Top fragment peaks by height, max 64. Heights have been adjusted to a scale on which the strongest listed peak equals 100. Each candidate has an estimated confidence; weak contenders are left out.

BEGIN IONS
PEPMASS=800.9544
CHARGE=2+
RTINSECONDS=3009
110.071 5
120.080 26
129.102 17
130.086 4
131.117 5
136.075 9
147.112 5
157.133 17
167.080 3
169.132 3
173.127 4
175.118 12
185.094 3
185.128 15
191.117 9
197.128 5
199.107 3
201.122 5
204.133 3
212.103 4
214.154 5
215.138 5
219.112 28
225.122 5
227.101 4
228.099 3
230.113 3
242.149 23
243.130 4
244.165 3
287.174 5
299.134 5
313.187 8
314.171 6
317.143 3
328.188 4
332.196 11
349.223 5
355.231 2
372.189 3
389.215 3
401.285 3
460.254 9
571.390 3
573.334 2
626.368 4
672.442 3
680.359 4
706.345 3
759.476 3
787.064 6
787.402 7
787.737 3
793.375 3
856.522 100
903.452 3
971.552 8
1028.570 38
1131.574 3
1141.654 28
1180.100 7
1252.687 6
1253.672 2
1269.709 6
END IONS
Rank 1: FALQLGDPSTGLLIR (99%)
Formula: C73H121N19O21
Explained intensity: 67%
Cleavages seen: 11 of 14
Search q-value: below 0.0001
Source protein: tRNA 2'-phosphotransferase 1 (TRPT1, Q86TN4)
Residues: 87-101
Measured neutral mass: 1599.894 Da
Order taken from the database: F1-A2, G11-L12
Ion assignments: 120.080 = imm. F | 157.133 = internal AL-CO | 175.118 = y1 | 185.128 = internal AL | 191.117 = a2 | 214.154 = internal LQ-CO | 219.112 = b2 | 242.149 = internal LQ | 313.187 = internal ALQ | 332.196 = b3 | 355.231 = internal LQL | 401.285 = y3 | 460.254 = b4 | 571.390 = y5 | 573.334 = b5 | 672.442 = y6 | 759.476 = y7 | 856.522 = y8 | 971.552 = y9 | 1028.570 = y10 | 1141.654 = y11 | 1252.687 = y12-NH3 | 1269.709 = y12

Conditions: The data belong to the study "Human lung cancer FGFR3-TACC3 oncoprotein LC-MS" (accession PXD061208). The sample derives from Homo sapiens. The sample: strain: A549; material: cell lysate immunoprecipitate; genotype: FGFR3 overexpression; extract: anti-FLAG immunoprecipitation. Peptides were produced with trypsin as the protease. The instrument was Orbitrap Exploris 480, and the fragmentation method was HCD.